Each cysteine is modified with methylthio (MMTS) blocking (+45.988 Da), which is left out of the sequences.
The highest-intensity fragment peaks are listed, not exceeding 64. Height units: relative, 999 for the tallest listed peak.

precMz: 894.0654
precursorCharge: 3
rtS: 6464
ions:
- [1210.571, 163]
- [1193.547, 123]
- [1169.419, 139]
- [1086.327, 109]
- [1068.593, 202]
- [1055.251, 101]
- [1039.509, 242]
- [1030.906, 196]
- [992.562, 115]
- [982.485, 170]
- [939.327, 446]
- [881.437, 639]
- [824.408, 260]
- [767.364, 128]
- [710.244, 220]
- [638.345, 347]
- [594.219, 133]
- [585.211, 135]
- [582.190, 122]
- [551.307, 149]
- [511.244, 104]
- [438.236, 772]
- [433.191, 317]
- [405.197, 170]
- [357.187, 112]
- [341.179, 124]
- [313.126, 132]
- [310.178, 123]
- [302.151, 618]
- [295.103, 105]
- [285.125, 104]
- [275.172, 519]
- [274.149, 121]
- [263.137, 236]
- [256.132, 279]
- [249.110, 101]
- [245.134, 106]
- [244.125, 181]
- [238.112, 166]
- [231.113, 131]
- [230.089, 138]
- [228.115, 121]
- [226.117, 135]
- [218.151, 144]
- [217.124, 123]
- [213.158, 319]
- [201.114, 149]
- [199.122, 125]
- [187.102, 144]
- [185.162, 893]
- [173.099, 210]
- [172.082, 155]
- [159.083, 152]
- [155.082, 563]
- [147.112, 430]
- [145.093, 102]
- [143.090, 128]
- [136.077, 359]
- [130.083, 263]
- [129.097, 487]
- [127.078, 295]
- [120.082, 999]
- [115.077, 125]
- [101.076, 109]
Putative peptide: VIPGFMCQGGDFTAGNGTGGESIYGAK - 90%
Monoisotopic mass: 2679.1767 Da
Precursor error: -0.9 ppm
Intensity explained: 54%
Bond coverage: 11 of 26
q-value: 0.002
Stretches of unproven order: V1-I2, P3-A14, G15-N16, G20-E21, S22-I23
Ion assignments:
y1	147.112
y2	218.151
y3	275.172
y4	438.236
y6	638.345
y8	824.408
y9	881.437
y10	982.485
y11	1039.509
y13	1210.571
b2	213.158
y11-H2O²⁺	511.244
y13-NH3	1193.547
a2	185.162
internal-PG	155.082
internal-PGF	302.151
internal-PGFM	433.191
internal-PGFMC	582.190
internal-PGFMCQ	710.244
immonium F	120.082
immonium Y	136.077

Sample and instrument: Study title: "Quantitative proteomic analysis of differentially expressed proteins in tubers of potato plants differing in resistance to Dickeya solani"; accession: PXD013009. The sample comes from Solanum tuberosum. Sample details: material: tuber tissue. The digest was prepared with trypsin. Data were collected on Q Exactive.